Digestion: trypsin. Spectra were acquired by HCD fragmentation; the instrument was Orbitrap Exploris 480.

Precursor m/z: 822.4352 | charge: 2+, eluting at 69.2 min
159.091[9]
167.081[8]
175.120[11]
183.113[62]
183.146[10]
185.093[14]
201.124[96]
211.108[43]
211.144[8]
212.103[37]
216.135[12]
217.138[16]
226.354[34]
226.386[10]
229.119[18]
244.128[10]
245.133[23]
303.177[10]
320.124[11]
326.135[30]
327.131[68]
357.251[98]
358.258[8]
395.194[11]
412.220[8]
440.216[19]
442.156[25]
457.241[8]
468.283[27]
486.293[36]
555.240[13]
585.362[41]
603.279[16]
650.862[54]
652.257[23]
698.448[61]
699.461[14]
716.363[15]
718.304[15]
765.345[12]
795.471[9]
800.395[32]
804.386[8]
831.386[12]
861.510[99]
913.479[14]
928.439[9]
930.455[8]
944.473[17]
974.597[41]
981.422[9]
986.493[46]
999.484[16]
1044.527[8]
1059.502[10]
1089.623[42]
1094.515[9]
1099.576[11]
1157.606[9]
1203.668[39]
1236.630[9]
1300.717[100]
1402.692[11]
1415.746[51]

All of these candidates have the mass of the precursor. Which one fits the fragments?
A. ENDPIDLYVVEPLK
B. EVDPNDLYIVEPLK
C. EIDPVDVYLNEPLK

B.

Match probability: 90%
Peak annotations:
y3 357.251
y4 486.293
y5 585.362
y6 698.448
y7 861.510
y8 974.597
y9 1089.623
y10 1203.668
y11 1300.717
y11(2+) 650.862
y12 1415.746
b2 229.119
b5 555.240
b9 1059.502
y4-H2O 468.283
b2-H2O 211.108
b3-H2O 326.135
b6-H2O 652.257
b7-H2O 765.345
a2 201.124
PL internal 211.144
PN internal 212.103
DPN internal 327.131
PNDL internal 440.216
DPND internal 442.156
PNDLY internal 603.279
PNDLYI internal 716.363